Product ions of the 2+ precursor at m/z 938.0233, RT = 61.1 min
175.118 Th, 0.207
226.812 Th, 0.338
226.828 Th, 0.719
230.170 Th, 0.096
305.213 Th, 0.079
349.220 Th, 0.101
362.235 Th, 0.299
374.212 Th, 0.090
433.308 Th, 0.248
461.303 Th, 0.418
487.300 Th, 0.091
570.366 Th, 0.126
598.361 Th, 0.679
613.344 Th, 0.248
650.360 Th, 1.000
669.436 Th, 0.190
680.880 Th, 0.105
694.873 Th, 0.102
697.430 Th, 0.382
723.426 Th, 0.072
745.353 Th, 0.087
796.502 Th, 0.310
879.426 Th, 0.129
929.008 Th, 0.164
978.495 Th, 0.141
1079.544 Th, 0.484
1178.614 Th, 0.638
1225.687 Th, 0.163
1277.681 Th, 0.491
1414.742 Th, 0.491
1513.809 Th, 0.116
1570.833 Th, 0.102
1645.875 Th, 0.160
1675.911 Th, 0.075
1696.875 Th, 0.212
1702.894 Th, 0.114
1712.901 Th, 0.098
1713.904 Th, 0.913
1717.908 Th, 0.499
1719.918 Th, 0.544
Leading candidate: (+304.21)-GVHVVTVNDYLAQR
Confidence: 99%
Modified residues: a TMTpro tag on the N-terminus; Chemical formula: C77[13C]7H136N22[15N]2O24; Error: -0.8 ppm; Residues the ladder does not order: N8-D9, A12-Q13
Identified fragments: 175.118 y1+, 305.213 intact tag, 362.235 b1+, 374.212 y3+, 433.308 a2+, 461.303 b2+, 487.300 y4+, 570.366 a3+, 598.361 b3+, 613.344 b9++, 650.360 y5+, 669.436 a4+, 694.873 b10++, 697.430 b4+, 796.502 b5+, 879.426 y7+, 929.008 p-H2O++, 978.495 y8+, 1079.544 y9+, 1178.614 y10+, 1225.687 b9+, 1277.681 y11+, 1414.742 y12+, 1513.809 y13+

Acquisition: The protease here was trypsin. Data acquired on Orbitrap Fusion Lumos.